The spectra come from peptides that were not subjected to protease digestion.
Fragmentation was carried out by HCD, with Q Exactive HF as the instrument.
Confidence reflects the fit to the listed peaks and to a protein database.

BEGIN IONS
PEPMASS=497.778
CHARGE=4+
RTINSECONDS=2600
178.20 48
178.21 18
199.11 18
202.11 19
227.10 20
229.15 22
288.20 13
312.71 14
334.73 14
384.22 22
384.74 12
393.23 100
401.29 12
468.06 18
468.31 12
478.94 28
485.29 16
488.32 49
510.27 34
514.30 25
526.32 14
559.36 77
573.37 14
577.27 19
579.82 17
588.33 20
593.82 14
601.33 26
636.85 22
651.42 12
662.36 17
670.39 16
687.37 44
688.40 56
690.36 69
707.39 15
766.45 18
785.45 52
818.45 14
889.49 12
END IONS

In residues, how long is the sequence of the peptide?
It contains 17 residues.

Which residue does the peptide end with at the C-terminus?
Arginine, symbol R.

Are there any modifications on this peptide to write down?
Nope.

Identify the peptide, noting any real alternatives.
RYEQIKNSLAPEASILR
Conf.: very high, 99%

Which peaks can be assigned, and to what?
199.11	internal PE-28
227.10	internal PE
288.20	y2
384.22	y7-18^2
393.23	y7^2
401.29	y3
485.29	y9^2
488.32	y4
510.27	b8^2
559.36	y5
577.27	b4
593.82	b10-17^2
662.36	a5
670.39	y6-18
688.40	y6
690.36	b5
785.45	y7
818.45	b6

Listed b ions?
b4, b5, b6 and b8.

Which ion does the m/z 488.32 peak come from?
m/z 488.32 is y4: the last 4 residues (SILR), charge 1+.

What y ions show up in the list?
y2, y3, y4, y5, y6, y7 and y9.